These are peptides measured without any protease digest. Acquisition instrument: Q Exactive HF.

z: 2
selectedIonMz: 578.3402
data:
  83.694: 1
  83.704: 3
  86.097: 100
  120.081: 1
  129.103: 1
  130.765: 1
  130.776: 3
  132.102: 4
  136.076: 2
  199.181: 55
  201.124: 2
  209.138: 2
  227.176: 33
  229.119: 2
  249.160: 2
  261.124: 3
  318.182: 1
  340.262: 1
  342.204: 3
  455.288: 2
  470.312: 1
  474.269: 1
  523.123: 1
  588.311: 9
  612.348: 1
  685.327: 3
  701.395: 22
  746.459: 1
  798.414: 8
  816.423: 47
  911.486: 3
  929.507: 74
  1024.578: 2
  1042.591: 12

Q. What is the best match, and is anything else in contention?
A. ILIDLNRGEL
Posterior probability: 99%

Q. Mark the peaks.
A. {"86.097": "immonium L/I", "132.102": "y(1)", "199.181": "a(2)", "201.124": "int. ID-28", "227.176": "b(2)", "229.119": "int. ID", "340.262": "b(3)", "342.204": "int. LID", "455.288": "b(4)", "474.269": "y(4)", "588.311": "y(5)", "701.395": "y(6)", "798.414": "y(7)-18", "816.423": "y(7)", "929.507": "y(8)", "1024.578": "b(9)", "1042.591": "y(9)"}

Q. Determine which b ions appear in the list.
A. b2, b3, b4 and b9.

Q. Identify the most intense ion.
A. The peak at m/z 86.097 belongs to immonium L/I, i.e. the immonium ion of leucine or isoleucine.

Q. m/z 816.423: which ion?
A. Identity of m/z 816.423: y(7) - the last 7 residues (DLNRGEL), charge 1+.